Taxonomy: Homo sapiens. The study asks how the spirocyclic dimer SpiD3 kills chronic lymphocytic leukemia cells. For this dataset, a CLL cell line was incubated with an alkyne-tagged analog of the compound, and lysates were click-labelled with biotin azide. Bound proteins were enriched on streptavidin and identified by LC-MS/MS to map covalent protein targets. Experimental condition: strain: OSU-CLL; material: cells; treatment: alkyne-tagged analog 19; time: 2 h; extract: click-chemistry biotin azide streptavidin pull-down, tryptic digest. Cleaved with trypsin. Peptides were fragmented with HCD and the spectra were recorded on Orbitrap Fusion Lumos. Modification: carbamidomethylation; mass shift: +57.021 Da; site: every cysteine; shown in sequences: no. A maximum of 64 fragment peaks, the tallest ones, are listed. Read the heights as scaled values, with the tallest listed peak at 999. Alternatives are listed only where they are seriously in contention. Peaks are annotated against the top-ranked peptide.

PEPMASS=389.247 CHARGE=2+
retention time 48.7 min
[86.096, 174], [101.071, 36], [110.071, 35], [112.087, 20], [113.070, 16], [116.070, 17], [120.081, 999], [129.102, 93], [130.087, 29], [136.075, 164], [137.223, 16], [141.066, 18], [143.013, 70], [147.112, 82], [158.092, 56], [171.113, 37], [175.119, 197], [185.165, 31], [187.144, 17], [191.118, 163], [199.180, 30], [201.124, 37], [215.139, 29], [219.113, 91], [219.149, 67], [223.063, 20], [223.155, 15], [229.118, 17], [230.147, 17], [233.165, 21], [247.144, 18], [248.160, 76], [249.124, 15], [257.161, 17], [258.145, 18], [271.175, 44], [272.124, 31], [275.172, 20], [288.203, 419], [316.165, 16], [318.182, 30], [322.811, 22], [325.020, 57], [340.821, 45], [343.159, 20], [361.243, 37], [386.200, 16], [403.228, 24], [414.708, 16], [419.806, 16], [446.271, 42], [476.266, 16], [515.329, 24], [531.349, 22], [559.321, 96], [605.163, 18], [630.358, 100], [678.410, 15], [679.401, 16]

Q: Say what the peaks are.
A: 147.112 is y1 +K | 248.160 is y2 +T | 361.243 is y3 +I | 531.349 is y5 +AV | 247.144 is b2 +VF | 318.182 is b3 +A | 129.102 is y1-H2O | 130.087 is y1-NH3 | 230.147 is y2-H2O | 219.149 is a2 | 86.096 is immonium L/I | 120.081 is immonium F

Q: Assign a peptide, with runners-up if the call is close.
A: VFAVITK
Confidence in the match: secure